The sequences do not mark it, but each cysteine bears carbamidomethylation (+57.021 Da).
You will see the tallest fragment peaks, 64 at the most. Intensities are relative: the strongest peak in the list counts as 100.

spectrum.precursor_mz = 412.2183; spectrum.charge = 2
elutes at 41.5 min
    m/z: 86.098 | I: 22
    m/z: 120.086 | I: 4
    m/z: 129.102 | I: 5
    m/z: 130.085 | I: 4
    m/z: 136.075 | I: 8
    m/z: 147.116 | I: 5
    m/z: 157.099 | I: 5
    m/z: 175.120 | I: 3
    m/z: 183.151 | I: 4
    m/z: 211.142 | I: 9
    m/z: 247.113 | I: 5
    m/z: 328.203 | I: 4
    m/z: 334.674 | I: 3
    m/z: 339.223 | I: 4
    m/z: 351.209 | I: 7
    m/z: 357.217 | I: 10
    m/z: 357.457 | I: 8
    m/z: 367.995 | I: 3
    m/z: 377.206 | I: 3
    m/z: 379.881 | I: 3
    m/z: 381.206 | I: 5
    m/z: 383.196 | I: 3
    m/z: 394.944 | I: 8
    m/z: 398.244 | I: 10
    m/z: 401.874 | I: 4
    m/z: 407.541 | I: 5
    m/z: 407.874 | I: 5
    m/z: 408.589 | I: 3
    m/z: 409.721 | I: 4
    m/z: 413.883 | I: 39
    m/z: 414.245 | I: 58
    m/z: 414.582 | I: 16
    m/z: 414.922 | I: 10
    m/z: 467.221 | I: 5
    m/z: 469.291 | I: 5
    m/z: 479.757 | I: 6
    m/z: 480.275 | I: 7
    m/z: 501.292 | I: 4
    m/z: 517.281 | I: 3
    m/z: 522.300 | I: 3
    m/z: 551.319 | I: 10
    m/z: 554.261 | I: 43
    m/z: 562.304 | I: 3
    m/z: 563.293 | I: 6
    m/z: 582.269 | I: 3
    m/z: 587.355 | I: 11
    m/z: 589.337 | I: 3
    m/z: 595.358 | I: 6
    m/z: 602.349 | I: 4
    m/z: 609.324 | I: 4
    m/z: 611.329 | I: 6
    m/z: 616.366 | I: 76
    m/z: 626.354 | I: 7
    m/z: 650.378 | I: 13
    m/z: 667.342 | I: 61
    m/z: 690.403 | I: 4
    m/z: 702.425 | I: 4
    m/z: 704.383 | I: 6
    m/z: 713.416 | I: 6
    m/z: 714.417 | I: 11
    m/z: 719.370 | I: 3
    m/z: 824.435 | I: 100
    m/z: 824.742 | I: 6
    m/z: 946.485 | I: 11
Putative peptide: GVLSYER, 0.45; alternatively GVISYER, 0.45
Leucine and isoleucine cannot be told apart here.
Observed mass: 822.422 Da
Peaks accounted for for the first candidate:
  175.12 y1
  467.22 y3
  554.26 y4
  667.34 y5
  157.10 b2
  357.22 b4
  129.10 a2
  86.10 immonium L/I
  136.08 immonium Y

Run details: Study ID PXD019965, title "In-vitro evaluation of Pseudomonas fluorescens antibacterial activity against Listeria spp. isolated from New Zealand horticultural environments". The sample was obtained from Pseudomonas fluorescens. enzyme=trypsin. Mass spectrometer used: TripleTOF 6600.